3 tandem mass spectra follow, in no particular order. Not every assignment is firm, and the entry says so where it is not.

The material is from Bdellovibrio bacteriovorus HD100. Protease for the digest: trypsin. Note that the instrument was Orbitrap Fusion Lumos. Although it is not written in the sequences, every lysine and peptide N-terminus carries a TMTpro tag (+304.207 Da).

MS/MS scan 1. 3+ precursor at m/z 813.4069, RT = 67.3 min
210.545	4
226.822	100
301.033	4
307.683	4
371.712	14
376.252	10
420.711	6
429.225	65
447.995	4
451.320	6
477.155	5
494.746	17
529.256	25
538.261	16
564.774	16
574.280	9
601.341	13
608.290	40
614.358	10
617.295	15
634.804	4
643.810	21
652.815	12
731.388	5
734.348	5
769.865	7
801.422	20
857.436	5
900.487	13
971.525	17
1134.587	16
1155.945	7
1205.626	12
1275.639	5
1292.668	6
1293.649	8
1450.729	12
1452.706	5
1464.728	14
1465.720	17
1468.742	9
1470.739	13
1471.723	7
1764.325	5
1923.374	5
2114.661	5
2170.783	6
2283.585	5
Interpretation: ATHQDMSASAYAVAEQALNR (confidence 99%)
Share of listed intensity explained: 62%
Fragment ions:
- 307.68: b3²⁺
- 371.71: b4²⁺
- 376.25: b1
- 420.71: b5-NH3²⁺
- 429.23: b5²⁺
- 494.75: b6²⁺
- 529.26: b7-H2O²⁺
- 538.26: b7²⁺
- 564.77: b8-H2O²⁺
- 601.34: y5
- 608.29: b9-H2O²⁺
- 614.36: b3
- 617.30: b9²⁺
- 643.81: b10-H2O²⁺
- 652.82: b10²⁺
- 734.35: b11²⁺
- 769.87: b12²⁺
- 801.42: y7
- 857.44: b5
- 900.49: y8
- 971.53: y9
- 1134.59: y10
- 1205.63: y11
- 1275.64: y12-NH3
- 1292.67: y12
- 1450.73: y14

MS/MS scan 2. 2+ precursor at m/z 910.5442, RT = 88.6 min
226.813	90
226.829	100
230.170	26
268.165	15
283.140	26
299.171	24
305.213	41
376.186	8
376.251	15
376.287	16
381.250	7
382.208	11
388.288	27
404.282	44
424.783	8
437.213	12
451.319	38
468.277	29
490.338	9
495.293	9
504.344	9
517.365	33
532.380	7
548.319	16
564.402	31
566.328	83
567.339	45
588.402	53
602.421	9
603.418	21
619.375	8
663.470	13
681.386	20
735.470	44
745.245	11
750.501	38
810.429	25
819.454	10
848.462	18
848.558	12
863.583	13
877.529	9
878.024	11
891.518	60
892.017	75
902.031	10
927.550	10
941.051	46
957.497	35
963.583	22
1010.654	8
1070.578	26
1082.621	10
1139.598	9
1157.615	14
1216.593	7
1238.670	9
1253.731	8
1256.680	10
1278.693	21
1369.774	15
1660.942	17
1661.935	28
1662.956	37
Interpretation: YVNEFISVLK (confidence 60%) or YVNEFISVIK (confidence 35%)
The sequence fits with Ile and with Leu.
Fragment ions for the first candidate:
- 305.21: tag ion
- 451.32: y1
- 468.28: b1
- 564.40: y2
- 567.34: b2
- 663.47: y3
- 681.39: b3
- 750.50: y4
- 810.43: b4
- 863.58: y5
- 902.03: p-NH3²⁺
- 957.50: b5
- 1010.65: y6
- 1070.58: b6
- 1139.60: b7-H2O
- 1157.62: b7
- 1238.67: b8-H2O
- 1253.73: y8
- 1256.68: b8
- 1369.77: b9

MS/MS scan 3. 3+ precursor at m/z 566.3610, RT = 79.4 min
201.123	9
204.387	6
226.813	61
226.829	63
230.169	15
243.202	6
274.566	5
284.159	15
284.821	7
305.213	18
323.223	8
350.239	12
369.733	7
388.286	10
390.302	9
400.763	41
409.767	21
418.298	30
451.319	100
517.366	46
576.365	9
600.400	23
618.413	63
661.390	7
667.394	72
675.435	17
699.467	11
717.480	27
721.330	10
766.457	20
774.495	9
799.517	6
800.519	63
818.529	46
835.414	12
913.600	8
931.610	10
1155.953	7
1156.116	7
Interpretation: IVTVTLVTDK (confidence 99%)
Share of listed intensity explained: 60%
Fragment ions:
- 201.12: VT internal
- 305.21: tag ion
- 390.30: a1
- 418.30: b1
- 451.32: y1
- 517.37: b2
- 600.40: b3-H2O
- 618.41: b3
- 667.39: y3
- 699.47: b4-H2O
- 717.48: b4
- 766.46: y4
- 800.52: b5-H2O
- 818.53: b5
- 913.60: b6-H2O
- 931.61: b6